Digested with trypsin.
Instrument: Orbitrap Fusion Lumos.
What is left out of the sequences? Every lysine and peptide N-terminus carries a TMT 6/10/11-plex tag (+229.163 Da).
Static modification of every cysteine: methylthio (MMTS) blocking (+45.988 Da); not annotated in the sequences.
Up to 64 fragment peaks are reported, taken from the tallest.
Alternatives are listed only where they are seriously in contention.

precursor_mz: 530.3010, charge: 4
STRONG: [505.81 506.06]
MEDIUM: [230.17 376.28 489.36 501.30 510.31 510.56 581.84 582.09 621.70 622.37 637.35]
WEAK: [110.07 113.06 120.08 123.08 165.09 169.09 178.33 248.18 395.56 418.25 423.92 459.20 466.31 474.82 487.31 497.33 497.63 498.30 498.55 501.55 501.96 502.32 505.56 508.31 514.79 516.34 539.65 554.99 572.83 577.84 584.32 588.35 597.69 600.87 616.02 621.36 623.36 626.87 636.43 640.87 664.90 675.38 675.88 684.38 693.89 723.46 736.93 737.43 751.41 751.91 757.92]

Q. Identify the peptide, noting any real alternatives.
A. TSLGSQRS[Phospho]RLSFLK (85%); else TSLGS[Phospho]QRSRLSFLK (10%)
Same sequence; the site is what is uncertain.

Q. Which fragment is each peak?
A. 120.08 [imm. F] | 230.17 [intact tag] | 376.28 [y1] | 418.25 [b2] | 489.36 [y2] | 505.81 [p-H3PO4^4] | 506.06 [p-H3PO4^4 isotope] | 514.79 [b8-H3PO4^2] | 588.35 [b4] | 636.43 [y3] | 675.38 [b5] | 723.46 [y4]

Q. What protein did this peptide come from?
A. Junctophilin-2 (Jph2, Q9ET78), residues 230 to 243.

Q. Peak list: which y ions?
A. y1, y2, y3 and y4.

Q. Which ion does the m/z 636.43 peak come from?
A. The identity of the m/z 636.43 peak is y3: the last 3 residues (FLK), charge 1+.